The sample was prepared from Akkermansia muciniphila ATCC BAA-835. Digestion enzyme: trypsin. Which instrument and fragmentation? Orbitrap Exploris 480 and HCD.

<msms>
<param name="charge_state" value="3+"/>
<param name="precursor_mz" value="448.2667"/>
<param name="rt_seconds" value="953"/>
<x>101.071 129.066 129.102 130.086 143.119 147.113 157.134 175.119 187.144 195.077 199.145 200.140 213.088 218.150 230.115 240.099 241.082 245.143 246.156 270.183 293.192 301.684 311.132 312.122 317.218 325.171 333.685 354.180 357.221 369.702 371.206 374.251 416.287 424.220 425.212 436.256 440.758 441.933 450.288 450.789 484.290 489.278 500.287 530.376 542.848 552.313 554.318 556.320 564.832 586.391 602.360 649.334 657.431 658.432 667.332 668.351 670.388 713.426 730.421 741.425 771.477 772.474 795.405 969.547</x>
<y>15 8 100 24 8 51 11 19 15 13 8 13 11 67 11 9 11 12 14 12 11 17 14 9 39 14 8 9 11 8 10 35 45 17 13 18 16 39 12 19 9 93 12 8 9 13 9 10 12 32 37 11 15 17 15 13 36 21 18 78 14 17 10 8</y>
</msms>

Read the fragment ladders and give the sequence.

Since the precursor at m/z 448.2667 has charge 3+, its neutral mass is 1341.778 Da.

In the y series, reading runs from the C-terminus and begins at water plus a proton (19.018):
y1 175.119: +156.101 = R
y2 246.156: +71.037 = A
y3 374.251: +128.095 = K
y4 489.278: +115.027 = D
y5 602.360: +113.082 = L/I
y ion 730.421: +128.061 = a gap that may be Q, or A + G (this step gives no order)
The gap from the last y ion to the whole peptide (MH+) is 612.36, which corresponds to a gap (residues unknown)

b series, N-terminal residue first, counted from a proton (1.007):
b ion 500.287: +499.280 = a gap (residues unknown)
b ion 670.388: +170.101 = a gap that may be A + V, or G + L/I (this step gives no order)
b ion 741.425: +71.037 = A
b ion 969.547: +228.122 = a gap that may be D + L/I, or E + V (this step gives no order)
MH+ minus water minus the last b ion: 355.23 = a gap (residues unknown)

Joining the ladders at b 500.287 and y 730.421: 113.08 = L/I
Joining the ladders at b 670.388 and y 730.421: 57.02 = G

So far the sequence reads (499.280 Da)LGALDKAR, with masses in place of the unread parts. L stands for leucine or isoleucine, which have the same mass.

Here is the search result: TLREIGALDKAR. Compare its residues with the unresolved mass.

TLRE weighs 499.275, for the gap of 499.280.
Peptide mass: 1341.773 Da (calculated).

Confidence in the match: almost certain
Assignments:
| m/z | ion |
|---|---|
| 489.28 | y4 |
| 741.43 | b7 |
| 602.36 | y5 |
| 670.39 | b6 |
| 374.25 | y3 |
| 713.43 | a7 |
| 175.12 | y1 |
| 730.42 | y7 |
| 301.68 | y5 2+ |
| 187.14 | a2 |
| 246.16 | y2 |
| 564.83 | y10 2+ |
| 245.14 | y4 2+ |
| 500.29 | b4 |
| 357.22 | y3-NH3 |
| 556.32 | y10-NH3 2+ |
| 969.55 | b9 |
Probably mixed in: QEALKNAGIVVAK, charge 3, m/z 447.60; its peaks: y1 147.11, y2 218.15, y3 317.22, y4 416.29, y6 586.39, y7 657.43, y8 771.48